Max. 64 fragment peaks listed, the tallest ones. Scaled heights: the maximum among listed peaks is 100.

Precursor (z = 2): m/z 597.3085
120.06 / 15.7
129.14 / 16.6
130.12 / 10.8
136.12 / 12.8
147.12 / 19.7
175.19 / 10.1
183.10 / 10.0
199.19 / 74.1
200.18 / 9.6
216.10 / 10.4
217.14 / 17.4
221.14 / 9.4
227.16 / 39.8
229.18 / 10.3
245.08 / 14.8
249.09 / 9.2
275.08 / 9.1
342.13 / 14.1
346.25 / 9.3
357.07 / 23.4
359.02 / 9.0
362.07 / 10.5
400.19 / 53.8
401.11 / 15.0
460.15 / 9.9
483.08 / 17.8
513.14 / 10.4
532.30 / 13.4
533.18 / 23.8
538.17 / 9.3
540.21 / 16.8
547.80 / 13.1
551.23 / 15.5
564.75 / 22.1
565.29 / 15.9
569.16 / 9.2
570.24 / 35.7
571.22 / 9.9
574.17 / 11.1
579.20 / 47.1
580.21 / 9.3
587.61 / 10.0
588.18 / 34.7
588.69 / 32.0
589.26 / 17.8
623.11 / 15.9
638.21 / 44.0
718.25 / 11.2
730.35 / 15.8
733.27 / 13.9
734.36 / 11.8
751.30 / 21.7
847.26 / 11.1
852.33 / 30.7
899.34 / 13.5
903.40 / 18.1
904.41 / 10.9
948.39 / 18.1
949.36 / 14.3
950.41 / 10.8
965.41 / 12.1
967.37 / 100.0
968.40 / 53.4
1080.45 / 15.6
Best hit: LLDTLSQM(+15.99)EK (confident)
Elemental formula: C50H88N12O19S
Calculated mass: 1192.6009 Da
Mass error: +1.3 ppm
Explained intensity: 42%
Bond coverage: 7 of 9
From protein: Two pore calcium channel protein 1 (Tpcn1, Q9EQJ0)
Position in protein: 741-750
Species: Mus musculus
Stretches of unproven order: Q7-E9
Peak labels: 129.14 (y_1-H2O); 147.12 (y_1); 199.19 (a_2); 227.16 (b_2); 342.13 (b_3); 533.18 (y_4-H2O); 538.17 (b_5-H2O); 551.23 (y_4); 588.18 (precursor-H2O++); 638.21 (y_5); 733.27 (y_6-H2O); 751.30 (y_6); 852.33 (y_7); 967.37 (y_8); 968.40 (y_8 13C); 1080.45 (y_9)

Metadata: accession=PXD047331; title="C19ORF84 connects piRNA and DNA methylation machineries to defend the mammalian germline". The sample comes from Mus musculus. The peptides result from digestion with trypsin. The instrument in this experiment was Orbitrap Fusion Lumos; ions were fragmented by HCD. Fragments were measured at unit resolution, so match them within 0.5 m/z.